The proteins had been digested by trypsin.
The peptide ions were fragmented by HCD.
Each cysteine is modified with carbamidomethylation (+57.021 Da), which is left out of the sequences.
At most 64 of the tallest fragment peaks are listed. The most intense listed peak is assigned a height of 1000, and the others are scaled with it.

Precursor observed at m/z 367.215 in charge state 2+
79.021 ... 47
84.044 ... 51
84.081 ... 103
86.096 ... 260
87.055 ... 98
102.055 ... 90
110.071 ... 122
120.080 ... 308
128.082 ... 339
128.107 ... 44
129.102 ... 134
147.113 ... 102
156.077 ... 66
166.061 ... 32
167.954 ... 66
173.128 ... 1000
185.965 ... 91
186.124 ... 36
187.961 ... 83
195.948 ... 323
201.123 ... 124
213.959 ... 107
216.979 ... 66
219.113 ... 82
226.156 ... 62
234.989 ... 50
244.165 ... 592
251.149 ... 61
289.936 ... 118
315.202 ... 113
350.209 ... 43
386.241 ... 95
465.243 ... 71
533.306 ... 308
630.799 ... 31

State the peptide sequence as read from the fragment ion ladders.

In neutral form, the 2+ precursor at m/z 367.215 has a mass of 732.415 Da.

y ladder, starting at 19.018 for water plus a proton, read from the C-terminus:
y1 147.113: +128.095 = K
y2 244.165: +97.052 = P
y3 315.202: +71.037 = A
y4 386.241: +71.039 = A
y5 533.306: +147.065 = F
Remaining mass between the last y ion and MH+: 200.12 = a gap that could be L/I + S, or T + V

That gives [200.12 Da]FAAPK; these steps do not settle the rest.

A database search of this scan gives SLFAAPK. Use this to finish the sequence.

SL accounts for the 200.12 gap (calc. 200.116).
The peptide's calculated mass is 732.417 Da.

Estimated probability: 98%
Peaks accounted for: y1 (147.113), y2 (244.165), y3 (315.202), y4 (386.241), y5 (533.306), b2 (201.123), y1-18 (129.102), y2-18 (226.156), a2 (173.128), internal FA (219.113), imm(K-17) (84.081), imm(L/I) (86.096), imm(F) (120.080)